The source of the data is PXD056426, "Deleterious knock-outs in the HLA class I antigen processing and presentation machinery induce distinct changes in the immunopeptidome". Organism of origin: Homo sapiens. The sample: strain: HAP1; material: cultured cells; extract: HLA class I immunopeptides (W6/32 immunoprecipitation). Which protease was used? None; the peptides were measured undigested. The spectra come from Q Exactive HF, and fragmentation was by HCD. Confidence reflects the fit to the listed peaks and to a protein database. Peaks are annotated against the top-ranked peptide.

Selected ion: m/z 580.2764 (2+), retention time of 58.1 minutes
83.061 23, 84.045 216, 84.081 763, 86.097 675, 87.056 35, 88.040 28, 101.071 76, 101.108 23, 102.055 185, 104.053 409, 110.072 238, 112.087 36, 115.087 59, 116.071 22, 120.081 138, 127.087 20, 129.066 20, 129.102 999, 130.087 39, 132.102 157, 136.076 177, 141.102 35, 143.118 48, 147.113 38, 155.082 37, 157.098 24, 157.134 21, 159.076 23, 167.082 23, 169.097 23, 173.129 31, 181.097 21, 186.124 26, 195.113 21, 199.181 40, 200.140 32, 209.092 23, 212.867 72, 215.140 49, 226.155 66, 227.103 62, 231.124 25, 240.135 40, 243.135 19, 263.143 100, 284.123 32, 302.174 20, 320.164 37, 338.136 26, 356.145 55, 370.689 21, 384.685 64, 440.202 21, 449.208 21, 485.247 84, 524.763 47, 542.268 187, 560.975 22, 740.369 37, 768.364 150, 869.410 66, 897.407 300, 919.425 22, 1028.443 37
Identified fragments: [(84.045, "E-H2O immonium"), (86.097, "L/I immonium"), (102.055, "E immonium"), (104.053, "M immonium"), (112.087, "R-NH3 immonium"), (132.102, "y1+"), (263.143, "y2+"), (284.123, "internal-GPE"), (320.164, "b7++"), (338.136, "internal-PEE-H2O"), (356.145, "internal-PEE"), (384.685, "b8++"), (440.202, "b9-H2O++"), (449.208, "b9++"), (485.247, "b5+"), (542.268, "b6+"), (740.369, "a8+"), (768.364, "b8+"), (869.410, "a9+"), (897.407, "b9+"), (1028.443, "b10+")]
First choice: REAGAGPEEML (very strong)
PTMs: none; Chemical formula: C47H78N14O18S; Precursor mass error: +3.7 ppm; Bond coverage: 6 of 10; Taxon: Homo sapiens; Precursor neutral mass: 1158.538 Da